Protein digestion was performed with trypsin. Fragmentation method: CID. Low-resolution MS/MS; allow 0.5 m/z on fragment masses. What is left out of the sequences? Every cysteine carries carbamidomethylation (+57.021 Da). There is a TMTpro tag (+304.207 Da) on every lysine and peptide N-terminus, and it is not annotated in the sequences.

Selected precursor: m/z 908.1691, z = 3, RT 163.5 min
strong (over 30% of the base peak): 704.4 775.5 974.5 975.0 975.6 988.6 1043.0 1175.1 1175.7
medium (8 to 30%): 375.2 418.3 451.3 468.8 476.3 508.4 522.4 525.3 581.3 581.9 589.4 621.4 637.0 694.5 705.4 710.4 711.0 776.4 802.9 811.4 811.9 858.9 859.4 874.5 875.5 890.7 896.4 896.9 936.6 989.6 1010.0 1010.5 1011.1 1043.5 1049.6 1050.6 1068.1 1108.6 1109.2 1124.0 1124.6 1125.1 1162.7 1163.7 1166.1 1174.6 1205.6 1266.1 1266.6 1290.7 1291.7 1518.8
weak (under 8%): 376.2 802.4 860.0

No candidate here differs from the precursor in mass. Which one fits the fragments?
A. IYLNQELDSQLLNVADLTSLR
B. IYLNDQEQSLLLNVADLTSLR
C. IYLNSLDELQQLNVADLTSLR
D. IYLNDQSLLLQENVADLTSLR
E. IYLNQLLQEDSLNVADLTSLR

It is E, IYLNQLLQEDSLNVADLTSLR.

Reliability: confident, 99%
Annotated peaks:
* 375.2 = y3
* 376.2 = y3 M+1
* 418.3 = b1
* 476.3 = y4
* 581.3 = b2
* 589.4 = y5
* 694.5 = b3
* 704.4 = y6
* 705.4 = y6 M+1
* 775.5 = y7
* 776.4 = y7 M+1
* 802.4 = b11-H2O++
* 811.9 = b11++
* 874.5 = y8
* 936.6 = b5
* 975.0 = b14++
* 988.6 = y9
* 989.6 = y9 M+1
* 1010.0 = b15++
* 1049.6 = b6
* 1050.6 = b6 M+1
* 1068.1 = b16++
* 1124.0 = b17++
* 1162.7 = b7
* 1163.7 = b7 M+1
* 1175.1 = b18++
* 1290.7 = b8
* 1291.7 = b8 M+1